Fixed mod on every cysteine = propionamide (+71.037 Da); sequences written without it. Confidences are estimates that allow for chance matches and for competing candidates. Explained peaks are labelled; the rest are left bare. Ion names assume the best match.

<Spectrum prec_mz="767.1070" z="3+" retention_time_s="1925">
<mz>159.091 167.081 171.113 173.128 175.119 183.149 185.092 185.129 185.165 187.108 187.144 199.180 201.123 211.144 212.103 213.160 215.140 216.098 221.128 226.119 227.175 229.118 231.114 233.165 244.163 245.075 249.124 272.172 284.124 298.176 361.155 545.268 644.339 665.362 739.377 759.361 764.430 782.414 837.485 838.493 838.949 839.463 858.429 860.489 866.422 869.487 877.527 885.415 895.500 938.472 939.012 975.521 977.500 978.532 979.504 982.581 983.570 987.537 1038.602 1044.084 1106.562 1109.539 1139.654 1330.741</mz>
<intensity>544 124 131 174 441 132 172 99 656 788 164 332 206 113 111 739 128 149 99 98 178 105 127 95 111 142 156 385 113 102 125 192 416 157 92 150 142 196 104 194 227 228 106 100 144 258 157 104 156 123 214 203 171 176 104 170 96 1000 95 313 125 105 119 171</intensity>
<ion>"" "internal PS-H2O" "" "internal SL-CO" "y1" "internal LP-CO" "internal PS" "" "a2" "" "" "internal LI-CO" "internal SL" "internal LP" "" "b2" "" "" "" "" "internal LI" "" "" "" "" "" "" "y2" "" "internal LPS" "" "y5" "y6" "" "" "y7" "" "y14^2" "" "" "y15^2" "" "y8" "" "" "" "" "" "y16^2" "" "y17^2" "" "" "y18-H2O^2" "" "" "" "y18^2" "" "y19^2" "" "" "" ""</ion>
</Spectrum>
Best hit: LVLPSLISSRIYVVDVGSEPR (firm, 99%)
Modifications: none
Chemical formula: C104H175N27O31
Precursor mass error: +1.9 ppm
Backbone bonds with an ion: 12 of 20
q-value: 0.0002
From protein: Methanethiol oxidase (SELENBP1, Q13228)
Measured neutral mass: 2298.299 Da
Order not fixed by the main ion series: L1-V2, S8-V13, G17-E19

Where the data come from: The biological source of the sample is Homo sapiens. Cleavage enzyme: trypsin. Note that the data were acquired on Q Exactive with HCD fragmentation.